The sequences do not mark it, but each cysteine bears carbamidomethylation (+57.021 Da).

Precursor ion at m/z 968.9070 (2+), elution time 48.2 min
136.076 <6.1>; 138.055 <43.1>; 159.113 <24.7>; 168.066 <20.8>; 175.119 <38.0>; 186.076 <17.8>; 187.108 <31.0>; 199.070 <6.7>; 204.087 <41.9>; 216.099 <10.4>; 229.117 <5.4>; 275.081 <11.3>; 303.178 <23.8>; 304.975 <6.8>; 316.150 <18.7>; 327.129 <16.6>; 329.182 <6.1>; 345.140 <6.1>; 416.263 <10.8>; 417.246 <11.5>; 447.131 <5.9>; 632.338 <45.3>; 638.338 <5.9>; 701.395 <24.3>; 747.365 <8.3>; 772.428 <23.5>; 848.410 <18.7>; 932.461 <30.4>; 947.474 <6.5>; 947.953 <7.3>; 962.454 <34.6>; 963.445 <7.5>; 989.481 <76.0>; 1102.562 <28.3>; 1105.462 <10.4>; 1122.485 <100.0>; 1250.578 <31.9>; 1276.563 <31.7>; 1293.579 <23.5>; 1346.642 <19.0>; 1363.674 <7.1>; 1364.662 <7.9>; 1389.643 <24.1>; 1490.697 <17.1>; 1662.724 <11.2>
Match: NCGDGSDELGCAGGAVIER
Assignment confidence: 99%
Next best: none in contention
Molecular formula: C74H121N25O32S2
Monoisotopic mass: 1935.8051 Da
Precursor error: -2.9 ppm
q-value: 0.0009
Observed mass: 1935.799 Da
Specificity: one end was not made by the enzyme
Order not fixed by the main ion series: N1-C2, G3-D4, G5-S6, D7-E8, G13-V16, I17-E18
Ion assignments: 175.119 y1, 275.081 b2, 417.246 y3, 447.131 b4, 701.395 y7, 772.428 y8, 932.461 y9, 989.481 y10, 1102.562 y11, 1346.642 y13, 1490.697 y15, 1662.724 y17

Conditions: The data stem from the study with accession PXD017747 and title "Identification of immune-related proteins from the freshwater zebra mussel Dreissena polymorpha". Biological source: Dreissena polymorpha. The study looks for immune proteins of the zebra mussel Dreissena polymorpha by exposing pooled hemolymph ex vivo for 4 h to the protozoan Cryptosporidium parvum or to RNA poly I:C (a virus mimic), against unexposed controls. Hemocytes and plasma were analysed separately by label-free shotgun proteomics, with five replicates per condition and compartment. Digestion protease: trypsin. MS instrument: Q Exactive HF.